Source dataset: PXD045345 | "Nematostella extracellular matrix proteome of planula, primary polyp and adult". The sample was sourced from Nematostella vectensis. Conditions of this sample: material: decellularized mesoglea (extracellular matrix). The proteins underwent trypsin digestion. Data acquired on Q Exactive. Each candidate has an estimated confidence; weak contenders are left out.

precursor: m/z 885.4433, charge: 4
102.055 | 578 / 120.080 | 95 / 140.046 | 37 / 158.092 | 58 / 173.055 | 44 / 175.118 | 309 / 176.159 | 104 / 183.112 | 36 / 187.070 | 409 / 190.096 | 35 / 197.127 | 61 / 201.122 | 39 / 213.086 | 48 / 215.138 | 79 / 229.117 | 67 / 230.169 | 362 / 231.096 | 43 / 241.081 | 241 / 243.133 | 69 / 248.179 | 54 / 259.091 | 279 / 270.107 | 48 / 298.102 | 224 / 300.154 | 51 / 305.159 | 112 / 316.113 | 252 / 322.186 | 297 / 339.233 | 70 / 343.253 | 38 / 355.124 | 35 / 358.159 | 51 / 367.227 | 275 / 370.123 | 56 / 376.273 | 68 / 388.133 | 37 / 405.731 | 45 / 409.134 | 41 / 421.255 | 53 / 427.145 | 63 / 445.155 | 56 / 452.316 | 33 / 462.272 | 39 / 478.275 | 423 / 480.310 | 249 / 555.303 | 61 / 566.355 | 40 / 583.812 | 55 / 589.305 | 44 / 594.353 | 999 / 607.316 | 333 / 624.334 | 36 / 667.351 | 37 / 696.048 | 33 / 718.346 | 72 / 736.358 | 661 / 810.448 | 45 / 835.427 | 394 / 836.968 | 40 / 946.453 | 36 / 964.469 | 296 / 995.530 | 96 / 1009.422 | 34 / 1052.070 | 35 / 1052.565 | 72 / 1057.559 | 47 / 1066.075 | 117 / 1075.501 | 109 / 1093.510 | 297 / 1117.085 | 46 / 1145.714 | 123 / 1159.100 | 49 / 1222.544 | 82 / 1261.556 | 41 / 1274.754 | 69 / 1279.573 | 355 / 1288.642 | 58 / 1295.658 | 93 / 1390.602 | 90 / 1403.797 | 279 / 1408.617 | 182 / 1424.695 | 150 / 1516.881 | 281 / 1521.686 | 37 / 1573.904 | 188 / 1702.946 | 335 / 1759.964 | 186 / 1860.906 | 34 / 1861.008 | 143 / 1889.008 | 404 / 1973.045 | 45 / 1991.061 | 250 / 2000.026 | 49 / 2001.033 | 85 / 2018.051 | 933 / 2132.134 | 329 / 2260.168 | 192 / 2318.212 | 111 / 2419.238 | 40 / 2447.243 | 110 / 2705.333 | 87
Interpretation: [TMT6plex]-HLNPPK[TMT6plex]EELGEGEEIEGEEEVEEGVFR
Chance of being right: 0.99
Mods: a TMT 6/10/11-plex tag on the N-terminus and a TMT 6/10/11-plex tag on K6
Chemical formula: C148[13C]8H242N36[15N]2O55
Calculated monoisotopic mass: 3537.7517 Da
Bonds covered: 24 of 26
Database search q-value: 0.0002
Protein match: WD repeat-containing protein 63 (NEMVEDRAFT_v1g221510, A7T2S2)
Species: Nematostella vectensis
Measured neutral mass: 3537.744 Da
Order not fixed by the main ion series: P4-K6
Fragment matches: 594.353 = b3, 2018.051 = b14, 736.358 = y6, 102.055 = immonium E, 478.275 = y4, 187.070 = int(GE), 1889.008 = b13, 835.427 = y7, 230.169 = intact tag, 1279.573 = y11, 1702.946 = b11, 607.316 = y5, 175.118 = y1, 322.186 = y2, 1093.510 = y9, 964.469 = y8, 1516.881 = b9, 1403.797 = b8, 259.091 = int(EE), 367.227 = b1, 316.113 = int(EGE), 480.310 = b2, 241.081 = int(EE-H2O), 298.102 = int(EGE-H2O), 2260.168 = b16, 1573.904 = b10, 1759.964 = b12, 1408.617 = y12, 1861.008 = a13, 1145.714 = b6, 1066.075 = b15++, 305.159 = y2-NH3, 1075.501 = y9-H2O, 120.080 = immonium F, 1390.602 = y12-H2O, 2001.033 = b14-NH3, 1222.544 = y10, 215.138 = int(EL-CO), 718.346 = y6-H2O, 339.233 = a1, 243.133 = int(EL), 1274.754 = b7, 229.117 = int(EV), 158.092 = y1-NH3, 445.155 = int(EGEE), 370.123 = int(EEE-H2O), 421.255 = y3, 358.159 = int(EEV), 300.154 = int(ELG), 1159.100 = b17++, 2000.026 = b14-H2O, 1057.559 = b15-NH3++, 810.448 = int(PPK[TMT6plex]EE), 589.305 = y5-H2O, 231.096 = int(EE-CO), 1261.556 = y11-H2O, 566.355 = a3, 201.122 = int(EV-CO), 388.133 = int(EEE), 1521.686 = y13, 946.453 = y8-H2O, 452.316 = a2